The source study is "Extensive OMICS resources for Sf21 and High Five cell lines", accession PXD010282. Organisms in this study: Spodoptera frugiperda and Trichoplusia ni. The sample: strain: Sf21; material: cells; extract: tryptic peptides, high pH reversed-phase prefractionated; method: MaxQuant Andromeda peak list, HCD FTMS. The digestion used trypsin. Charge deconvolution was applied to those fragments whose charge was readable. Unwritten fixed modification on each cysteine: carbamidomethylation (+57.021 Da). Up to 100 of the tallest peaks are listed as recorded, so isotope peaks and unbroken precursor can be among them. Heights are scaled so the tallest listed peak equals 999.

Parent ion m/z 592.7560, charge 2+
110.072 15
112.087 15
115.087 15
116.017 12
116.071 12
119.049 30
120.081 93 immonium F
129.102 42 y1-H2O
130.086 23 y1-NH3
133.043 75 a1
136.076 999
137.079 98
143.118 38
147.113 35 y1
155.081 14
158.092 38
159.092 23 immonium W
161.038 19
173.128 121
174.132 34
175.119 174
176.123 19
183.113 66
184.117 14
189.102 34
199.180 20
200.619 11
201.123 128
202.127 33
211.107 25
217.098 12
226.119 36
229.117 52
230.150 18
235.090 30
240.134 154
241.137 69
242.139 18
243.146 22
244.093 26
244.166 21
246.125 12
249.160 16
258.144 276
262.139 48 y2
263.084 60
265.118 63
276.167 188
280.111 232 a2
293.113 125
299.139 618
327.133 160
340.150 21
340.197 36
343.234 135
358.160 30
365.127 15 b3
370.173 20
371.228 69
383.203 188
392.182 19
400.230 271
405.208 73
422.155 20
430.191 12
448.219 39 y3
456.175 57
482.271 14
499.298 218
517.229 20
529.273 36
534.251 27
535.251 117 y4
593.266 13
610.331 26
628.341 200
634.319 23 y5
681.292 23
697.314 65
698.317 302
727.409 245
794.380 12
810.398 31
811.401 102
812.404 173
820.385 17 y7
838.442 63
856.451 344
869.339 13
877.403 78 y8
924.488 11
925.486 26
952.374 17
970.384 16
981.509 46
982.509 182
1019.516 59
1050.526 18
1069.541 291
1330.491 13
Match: CFGGEVSWDK
ID confidence: 0.90
Modifications: only the fixed ones
Monoisotopic mass: 1183.4968 Da
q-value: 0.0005
Observed mass: 1183.497 Da